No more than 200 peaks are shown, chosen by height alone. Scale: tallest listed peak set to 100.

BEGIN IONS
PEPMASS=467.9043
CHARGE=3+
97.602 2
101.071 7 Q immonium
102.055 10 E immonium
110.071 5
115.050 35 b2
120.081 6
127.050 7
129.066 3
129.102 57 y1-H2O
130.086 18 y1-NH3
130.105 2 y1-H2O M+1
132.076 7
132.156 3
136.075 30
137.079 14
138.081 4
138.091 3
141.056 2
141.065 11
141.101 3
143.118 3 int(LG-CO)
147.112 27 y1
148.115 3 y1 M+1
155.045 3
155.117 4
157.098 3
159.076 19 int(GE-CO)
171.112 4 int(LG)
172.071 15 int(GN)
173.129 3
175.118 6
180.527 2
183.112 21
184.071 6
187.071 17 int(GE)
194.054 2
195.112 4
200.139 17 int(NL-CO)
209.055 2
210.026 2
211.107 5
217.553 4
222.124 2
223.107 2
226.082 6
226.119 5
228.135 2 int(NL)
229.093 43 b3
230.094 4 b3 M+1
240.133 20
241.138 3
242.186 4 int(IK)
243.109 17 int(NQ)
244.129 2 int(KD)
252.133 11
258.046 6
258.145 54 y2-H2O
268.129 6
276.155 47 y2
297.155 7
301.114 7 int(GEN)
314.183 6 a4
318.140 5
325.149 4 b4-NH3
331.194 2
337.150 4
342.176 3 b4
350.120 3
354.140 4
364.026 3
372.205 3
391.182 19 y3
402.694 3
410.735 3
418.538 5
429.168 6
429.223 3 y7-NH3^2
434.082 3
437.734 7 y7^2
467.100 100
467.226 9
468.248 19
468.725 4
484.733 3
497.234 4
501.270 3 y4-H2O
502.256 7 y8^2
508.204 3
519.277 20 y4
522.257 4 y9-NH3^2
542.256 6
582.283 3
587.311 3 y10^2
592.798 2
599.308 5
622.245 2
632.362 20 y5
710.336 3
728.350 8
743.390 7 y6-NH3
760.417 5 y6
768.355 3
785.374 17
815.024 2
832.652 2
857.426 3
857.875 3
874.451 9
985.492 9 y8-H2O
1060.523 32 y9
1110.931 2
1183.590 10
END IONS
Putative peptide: GGNLGENQIKDEK (99%)
Modifications: none
Molecular formula: C57H96N18O23
Calculated mass: 1400.6896 Da
Precursor mass error: +1.1 ppm
Intensity explained: 53%
Bond coverage: 11 of 12
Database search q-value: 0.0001
Measured neutral mass: 1400.691 Da
Order taken from the database: none

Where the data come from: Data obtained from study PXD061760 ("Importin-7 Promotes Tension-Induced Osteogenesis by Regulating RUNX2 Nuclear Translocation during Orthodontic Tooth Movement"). The sample was taken from Rattus norvegicus. The study asks how the nuclear transport receptor importin-7 (IPO7) promotes tension-induced osteogenesis during orthodontic tooth movement. Rat bone marrow mesenchymal stem cells (BMSCs) under cyclic tensile strain were lysed, IPO7 was immunoprecipitated with an IgG control, and the co-precipitated proteins were identified by LC-MS/MS. Recorded for this sample: material: bone marrow mesenchymal stem cells (lysate); pull-down: anti-IPO7 antibody; extract: immunoprecipitate. Enzyme used for proteolysis: trypsin. Run on Q Exactive. These are deconvoluted peaks, so an ion of higher charge, the precursor included, can appear at its 1+ m/z.